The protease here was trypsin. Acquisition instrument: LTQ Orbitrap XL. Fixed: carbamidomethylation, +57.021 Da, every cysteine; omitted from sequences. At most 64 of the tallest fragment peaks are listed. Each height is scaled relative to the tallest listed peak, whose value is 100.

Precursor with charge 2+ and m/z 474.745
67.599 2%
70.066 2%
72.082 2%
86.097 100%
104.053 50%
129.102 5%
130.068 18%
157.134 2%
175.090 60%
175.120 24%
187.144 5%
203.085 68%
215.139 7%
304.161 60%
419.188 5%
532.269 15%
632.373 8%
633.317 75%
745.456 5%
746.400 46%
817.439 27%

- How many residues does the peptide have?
  8 residues long.

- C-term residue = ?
  Arginine (R).

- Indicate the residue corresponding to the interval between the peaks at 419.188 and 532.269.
  With a residue mass of 113.084, leucine or isoleucine (L/I) matches the gap of 113.081.

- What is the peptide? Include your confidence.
  MAITLDER (99%)

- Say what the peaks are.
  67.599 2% ?
70.066 2% ?
72.082 2% ?
86.097 100% imm L/I
104.053 50% imm M
129.102 5% ?
130.068 18% ?
157.134 2% ?
175.090 60% a2
175.120 24% y1
187.144 5% internal IT-28
203.085 68% b2
215.139 7% internal IT
304.161 60% y2
419.188 5% y3
532.269 15% y4
632.373 8% ?
633.317 75% y5
745.456 5% ?
746.400 46% y6
817.439 27% y7